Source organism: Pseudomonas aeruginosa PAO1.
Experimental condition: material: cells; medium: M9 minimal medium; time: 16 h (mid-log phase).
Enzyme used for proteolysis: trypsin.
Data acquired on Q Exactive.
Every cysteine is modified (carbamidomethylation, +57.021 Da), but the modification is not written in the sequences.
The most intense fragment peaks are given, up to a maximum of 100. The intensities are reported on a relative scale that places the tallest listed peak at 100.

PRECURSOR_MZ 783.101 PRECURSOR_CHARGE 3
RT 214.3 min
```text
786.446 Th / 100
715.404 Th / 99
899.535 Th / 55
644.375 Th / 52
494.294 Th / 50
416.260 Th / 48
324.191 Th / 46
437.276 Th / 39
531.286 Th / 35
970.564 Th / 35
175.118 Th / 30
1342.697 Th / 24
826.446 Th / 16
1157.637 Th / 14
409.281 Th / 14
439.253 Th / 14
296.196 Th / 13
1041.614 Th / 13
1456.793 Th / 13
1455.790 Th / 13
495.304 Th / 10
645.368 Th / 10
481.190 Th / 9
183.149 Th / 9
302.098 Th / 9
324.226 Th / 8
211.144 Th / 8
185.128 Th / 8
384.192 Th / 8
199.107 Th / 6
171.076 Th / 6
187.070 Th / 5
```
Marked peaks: 175.118 -> y_1, 416.260 -> y_4, 531.286 -> y_5, 644.375 -> y_6, 715.404 -> y_7, 786.446 -> y_8, 899.535 -> y_9, 970.564 -> y_10, 1041.614 -> y_11, 1342.697 -> y_14, 1455.790 -> y_15, 324.191 -> b_3, 437.276 -> b_4, 494.294 -> b_5, 296.196 -> a_3, 409.281 -> a_4, 183.149 -> int PL-28, 185.128 -> int AL, 187.070 -> int DA, 199.107 -> int TP, 211.144 -> int PL, 302.098 -> int DAD, 324.226 -> int PLL, 439.253 -> int PLLD, 1456.793 -> y_15 isotope
Top candidate: (-17.03)-QVILGSTPLLDADAALAALDAAVR
Posterior probability: 99%
PTMs: cyclisation to pyroglutamate on the N-terminus | Theoretical neutral mass: 2346.2795 Da | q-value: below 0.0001 | From protein: Probable glyceraldehyde-3-phosphate dehydrogenase (PA2323, Q9I1F5) | Position in protein: 62-85 | Organism: Pseudomonas aeruginosa | Order not shown by the fragments: Q1-I3, S6-L9, D11-D13, A21-V23